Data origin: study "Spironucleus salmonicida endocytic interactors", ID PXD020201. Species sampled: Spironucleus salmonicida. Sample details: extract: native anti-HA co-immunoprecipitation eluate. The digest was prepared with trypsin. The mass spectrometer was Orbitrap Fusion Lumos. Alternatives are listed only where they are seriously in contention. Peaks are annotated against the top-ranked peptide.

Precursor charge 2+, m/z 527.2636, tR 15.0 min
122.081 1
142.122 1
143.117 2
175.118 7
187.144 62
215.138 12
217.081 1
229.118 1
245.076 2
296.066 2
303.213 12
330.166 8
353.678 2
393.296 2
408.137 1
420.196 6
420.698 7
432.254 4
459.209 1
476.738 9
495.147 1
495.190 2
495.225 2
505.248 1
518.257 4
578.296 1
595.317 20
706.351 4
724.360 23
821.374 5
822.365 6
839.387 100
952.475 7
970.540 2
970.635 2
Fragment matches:
839.387 y6
187.144 a2
724.360 y5
595.317 y4
303.213 y2
215.138 b2
476.738 y7²⁺
330.166 b3
952.475 y7
175.118 y1
420.196 y6²⁺
822.365 y6-NH3
821.374 y6-H2O
706.351 y5-H2O
518.257 parent-H2O²⁺
432.254 y3
245.076 int DE
353.678 y5-H2O²⁺
229.118 int LD
408.137 int DEY
578.296 y4-NH3
459.209 b4
217.081 int DE-CO
What it could be:
1) TLDEYEKR (very high)
Molecular formula: C45H72N12O17; Matched intensity: 92%; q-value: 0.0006; Protein: Elongation factor 1-alpha (SS50377_16931, V6LHU9); Residues: 38-45; Precursor neutral mass: 1052.513 Da; Order not shown by the fragments: none